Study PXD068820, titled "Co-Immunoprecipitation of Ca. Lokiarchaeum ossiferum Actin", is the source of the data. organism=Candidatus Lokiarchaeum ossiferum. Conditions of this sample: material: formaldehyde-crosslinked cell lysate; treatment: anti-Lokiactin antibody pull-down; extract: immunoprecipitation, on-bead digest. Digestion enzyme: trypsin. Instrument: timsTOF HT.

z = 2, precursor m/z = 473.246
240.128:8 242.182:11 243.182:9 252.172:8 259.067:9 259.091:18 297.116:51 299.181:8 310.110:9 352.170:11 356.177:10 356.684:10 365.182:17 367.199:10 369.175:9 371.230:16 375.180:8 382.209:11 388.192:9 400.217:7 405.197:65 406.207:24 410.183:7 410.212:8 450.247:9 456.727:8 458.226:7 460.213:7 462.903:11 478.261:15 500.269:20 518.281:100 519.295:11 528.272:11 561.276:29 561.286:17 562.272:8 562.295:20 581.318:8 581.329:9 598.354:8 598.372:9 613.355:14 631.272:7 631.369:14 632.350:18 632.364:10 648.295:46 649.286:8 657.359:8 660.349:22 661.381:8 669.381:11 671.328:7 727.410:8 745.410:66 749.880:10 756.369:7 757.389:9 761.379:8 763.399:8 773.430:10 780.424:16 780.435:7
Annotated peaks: 405.197 is y(3) +KEE, 518.281 is y(4) +L, 631.369 is y(5) +L, 745.410 is y(6) +N, 669.381 is b(6), 259.091 is y(2)-H2O, 500.269 is y(4)-H2O, 613.355 is y(5)-H2O, 727.410 is y(6)-H2O, 400.217 is y(7)-NH3^2+, 297.116 is b(3)-H2O, 780.424 is b(7)-H2O, 371.230 is internal LKE
Interpretation: EANLLKEE
Assignment confidence: 99%
Modified residues: none
Source protein: Uncharacterized protein (NEF87_004051, A0ABY6HWK5)
Species: Candidatus Lokiarchaeum
Precursor neutral mass: 944.477 Da